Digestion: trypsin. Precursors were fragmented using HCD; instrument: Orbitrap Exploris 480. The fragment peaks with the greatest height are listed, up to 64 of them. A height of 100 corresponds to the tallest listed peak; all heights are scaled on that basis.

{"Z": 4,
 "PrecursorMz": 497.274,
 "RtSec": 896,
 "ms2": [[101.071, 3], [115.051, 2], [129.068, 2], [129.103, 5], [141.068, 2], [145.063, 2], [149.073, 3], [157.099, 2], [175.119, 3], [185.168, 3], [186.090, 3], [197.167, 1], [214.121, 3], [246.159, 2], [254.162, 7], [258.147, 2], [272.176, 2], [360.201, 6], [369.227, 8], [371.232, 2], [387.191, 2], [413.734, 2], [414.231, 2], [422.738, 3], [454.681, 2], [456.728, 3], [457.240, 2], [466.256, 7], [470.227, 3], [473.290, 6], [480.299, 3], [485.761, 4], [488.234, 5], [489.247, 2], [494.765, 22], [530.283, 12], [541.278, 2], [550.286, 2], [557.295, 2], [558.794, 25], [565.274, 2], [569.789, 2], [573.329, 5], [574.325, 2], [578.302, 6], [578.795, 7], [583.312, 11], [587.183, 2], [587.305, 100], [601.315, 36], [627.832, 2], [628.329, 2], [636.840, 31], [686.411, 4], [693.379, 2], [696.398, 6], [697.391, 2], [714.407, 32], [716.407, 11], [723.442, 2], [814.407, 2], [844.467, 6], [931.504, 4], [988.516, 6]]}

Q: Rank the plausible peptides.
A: KEETIIVGGAGSQDKINAR (99%)

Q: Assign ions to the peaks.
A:
175.119	y1 +R
246.159	y2 +A
360.201	y3 +N
473.290	y4 +I
716.407	y6 +DK
844.467	y7 +Q
422.738	y7^2
931.504	y8 +S
466.256	y8^2
988.516	y9 +G
494.765	y9^2
530.283	y10^2 +A
558.794	y11^2 +G
587.305	y12^2 +G
636.840	y13^2 +V
693.379	y14^2 +I
258.147	b2 +KE
387.191	b3 +E
488.234	b4 +T
601.315	b5 +I
714.407	b6 +I
413.734	y7-18^2
485.761	y9-18^2
550.286	y11-17^2
578.302	y12-18^2
578.795	y12-17^2
627.832	y13-18^2
628.329	y13-17^2
470.227	b4-18
583.312	b5-18
696.398	b6-18
573.329	a5
686.411	a6
115.051	internal GG
129.068	internal GA
129.103	internal VG-28
145.063	internal GS
157.099	internal VG
186.090	internal NA
214.121	internal VGG
101.071	imm(Q)